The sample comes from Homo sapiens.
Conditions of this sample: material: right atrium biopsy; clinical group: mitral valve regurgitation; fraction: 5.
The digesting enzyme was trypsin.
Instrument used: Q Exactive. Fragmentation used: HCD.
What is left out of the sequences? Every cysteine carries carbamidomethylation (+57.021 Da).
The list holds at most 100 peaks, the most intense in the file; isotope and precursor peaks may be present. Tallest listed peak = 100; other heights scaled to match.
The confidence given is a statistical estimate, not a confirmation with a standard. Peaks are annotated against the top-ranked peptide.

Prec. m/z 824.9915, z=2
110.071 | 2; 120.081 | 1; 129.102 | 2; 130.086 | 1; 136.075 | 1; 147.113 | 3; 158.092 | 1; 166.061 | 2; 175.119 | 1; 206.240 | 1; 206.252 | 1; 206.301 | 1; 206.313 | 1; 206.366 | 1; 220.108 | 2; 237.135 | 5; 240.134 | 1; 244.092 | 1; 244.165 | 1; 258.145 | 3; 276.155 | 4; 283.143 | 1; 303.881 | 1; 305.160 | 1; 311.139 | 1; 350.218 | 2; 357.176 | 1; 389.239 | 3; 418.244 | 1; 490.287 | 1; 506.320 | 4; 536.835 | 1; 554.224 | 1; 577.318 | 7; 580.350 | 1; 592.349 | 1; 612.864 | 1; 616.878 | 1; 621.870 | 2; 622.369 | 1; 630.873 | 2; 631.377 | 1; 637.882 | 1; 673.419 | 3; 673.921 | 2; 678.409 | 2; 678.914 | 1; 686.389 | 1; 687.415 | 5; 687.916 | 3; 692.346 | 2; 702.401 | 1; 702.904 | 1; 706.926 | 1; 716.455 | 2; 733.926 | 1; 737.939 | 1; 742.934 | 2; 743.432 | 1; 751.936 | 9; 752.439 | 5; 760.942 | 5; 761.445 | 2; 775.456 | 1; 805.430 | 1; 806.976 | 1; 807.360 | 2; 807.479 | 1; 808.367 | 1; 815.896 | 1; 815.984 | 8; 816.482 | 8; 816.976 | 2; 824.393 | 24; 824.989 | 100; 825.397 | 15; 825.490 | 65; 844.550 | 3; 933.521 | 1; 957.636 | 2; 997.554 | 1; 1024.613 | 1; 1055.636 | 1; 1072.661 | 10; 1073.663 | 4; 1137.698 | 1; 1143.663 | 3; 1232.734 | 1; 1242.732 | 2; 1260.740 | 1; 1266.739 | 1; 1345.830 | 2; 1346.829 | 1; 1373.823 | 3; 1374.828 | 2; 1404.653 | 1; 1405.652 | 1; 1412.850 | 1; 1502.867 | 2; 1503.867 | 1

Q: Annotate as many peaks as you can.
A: 147.11 (y1); 276.16 (y2); 389.24 (y3); 490.29 (y4); 577.32 (y5); 692.35 (y6); 805.43 (y7); 933.52 (y8); 1143.66 (y10); 1412.85 (y12); 706.93 (y12²⁺); 775.46 (y13²⁺); 237.14 (b2); 350.22 (b3); 506.32 (b4); 716.46 (b6); 844.55 (b7); 957.64 (b8); 1072.66 (b9); 536.84 (b9²⁺); 580.35 (b10²⁺); 1260.74 (b11); 630.87 (b11²⁺); 1373.82 (b12); 687.42 (b12²⁺); 1502.87 (b13); 751.94 (b13²⁺); 129.10 (y1-H2O); 130.09 (y1-NH3); 258.15 (y2-H2O); 1055.64 (b9-NH3); 1242.73 (b11-H2O); 621.87 (b11-H2O²⁺); 678.41 (b12-H2O²⁺); 742.93 (b13-H2O²⁺); 1345.83 (a12); 815.98 (precursor-H2O²⁺); 824.99 (precursor²⁺); 110.07 (imm(H)); 622.37 (b11-H2O²⁺+i); 631.38 (b11²⁺+i); 678.91 (b12-H2O²⁺+i); 687.92 (b12²⁺+i); 743.43 (b13-H2O²⁺+i); 752.44 (b13²⁺+i); 816.48 (precursor-H2O²⁺+i); 825.49 (precursor²⁺+i); 1073.66 (b9+i); 1346.83 (a12+i); 1374.83 (b12+i); 1503.87 (b13+i)

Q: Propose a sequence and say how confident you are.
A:
* VHLRPLKLDSTLEK (prob. 99%)

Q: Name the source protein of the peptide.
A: Mitochondrial inner membrane m-AAA protease component AFG3L2 (AFG3L2, Q9Y4W6), residues 489 to 502.

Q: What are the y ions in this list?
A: y1, y2, y3, y4, y5, y6, y7, y8, y10, y12 and y13.

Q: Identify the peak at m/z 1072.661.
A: The ion b9 gives the peak at m/z 1072.661; it corresponds to the first 9 residues (VHLRPLKLD), charge 1+.

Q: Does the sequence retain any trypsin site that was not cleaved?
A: The number of missed sites is 1: after K7.